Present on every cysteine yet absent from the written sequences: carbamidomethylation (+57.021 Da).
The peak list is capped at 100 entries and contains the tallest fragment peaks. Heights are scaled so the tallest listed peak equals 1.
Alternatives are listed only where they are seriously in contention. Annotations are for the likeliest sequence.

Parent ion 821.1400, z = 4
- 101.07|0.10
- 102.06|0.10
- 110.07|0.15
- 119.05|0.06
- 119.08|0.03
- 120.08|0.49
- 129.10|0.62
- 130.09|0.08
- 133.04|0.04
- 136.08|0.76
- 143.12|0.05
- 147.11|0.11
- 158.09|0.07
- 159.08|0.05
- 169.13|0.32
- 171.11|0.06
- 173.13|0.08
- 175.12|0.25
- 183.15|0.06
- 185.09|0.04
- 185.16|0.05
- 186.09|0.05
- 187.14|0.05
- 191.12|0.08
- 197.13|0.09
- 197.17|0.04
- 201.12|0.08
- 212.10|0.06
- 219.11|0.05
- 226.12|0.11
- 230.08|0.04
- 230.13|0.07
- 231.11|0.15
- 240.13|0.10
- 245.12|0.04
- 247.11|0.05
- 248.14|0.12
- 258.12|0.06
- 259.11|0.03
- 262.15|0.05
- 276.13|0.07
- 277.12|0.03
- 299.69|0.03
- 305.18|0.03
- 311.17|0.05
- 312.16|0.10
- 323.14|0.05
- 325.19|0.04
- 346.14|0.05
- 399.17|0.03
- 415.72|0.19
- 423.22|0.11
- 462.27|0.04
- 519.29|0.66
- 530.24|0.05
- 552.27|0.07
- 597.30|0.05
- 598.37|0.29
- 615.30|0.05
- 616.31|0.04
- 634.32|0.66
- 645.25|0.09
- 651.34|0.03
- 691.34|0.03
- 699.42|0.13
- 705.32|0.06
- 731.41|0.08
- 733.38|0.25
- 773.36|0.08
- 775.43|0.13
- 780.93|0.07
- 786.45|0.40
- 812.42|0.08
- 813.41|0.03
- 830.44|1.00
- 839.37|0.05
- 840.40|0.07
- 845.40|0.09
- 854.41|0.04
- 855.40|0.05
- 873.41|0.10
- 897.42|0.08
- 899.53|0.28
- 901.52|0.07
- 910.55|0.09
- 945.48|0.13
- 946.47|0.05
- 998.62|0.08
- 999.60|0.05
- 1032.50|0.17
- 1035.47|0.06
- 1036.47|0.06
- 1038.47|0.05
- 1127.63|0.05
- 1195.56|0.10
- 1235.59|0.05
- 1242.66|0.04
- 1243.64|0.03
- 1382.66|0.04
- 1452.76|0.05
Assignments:
  175.12 y1+ +R
  262.15 y2+ +S
  462.27 y4+ +SI
  519.29 y5+ +G
  634.32 y6+ +D
  733.38 y7+ +V
  830.44 y8+ +P
  415.72 y8++
  1032.50 y10+ +SD
  1195.56 y11+ +Y
  276.13 b2+ +QF
  1382.66 b12+
  1036.47 b28+++
  158.09 y1-NH3+
  245.12 y2-NH3+
  812.42 y8-H2O+
  813.41 y8-NH3+
  258.12 b2-H2O+
  259.11 b2-NH3+
  346.14 b3-NH3+
  530.24 b5-H2O+
  773.36 b7-H2O+
  873.41 b8-NH3+
  840.40 b15-NH3++
  897.42 b16-NH3++
  101.07 a1+
  248.14 a2+
  159.08 int SA
  169.13 int PV-CO
  173.13 int TV-CO
  186.09 int AN
  197.13 int PV
  201.12 int TV
  230.08 int ND
  277.12 int FE
  312.16 int DPV
  102.06 imm(E)
  120.08 imm(F)
  136.08 imm(Y)
Candidate peptides:
#1 QFSANDKVYTVEKADNFEYSDPVDGSISR - 90%
Molecular formula: C143H213N37O52; Theoretical neutral mass: 3280.5160 Da; Source protein: Phosphoglucomutase-1 (PGM1, P36871); Species: Homo sapiens; Observed mass: 3280.531 Da

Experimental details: Organism(s): Homo sapiens. Primary human peripheral blood mononuclear cells were activated inflammatorily, and some were further treated with dexamethasone to study proteome changes caused by inflammation and counter-regulation by the drug. This dataset holds the cytoplasmic protein fractions of stimulated cells from three donors, each measured in several parts with duplicate injections. Recorded for this sample: material: peripheral blood mononuclear cells; treatment: inflammatory stimulation; extract: cytoplasmic protein fraction; method: Q Exactive, shotgun LC-MS/MS. Peptides were produced with trypsin as the protease. Fragmentation was done with HCD.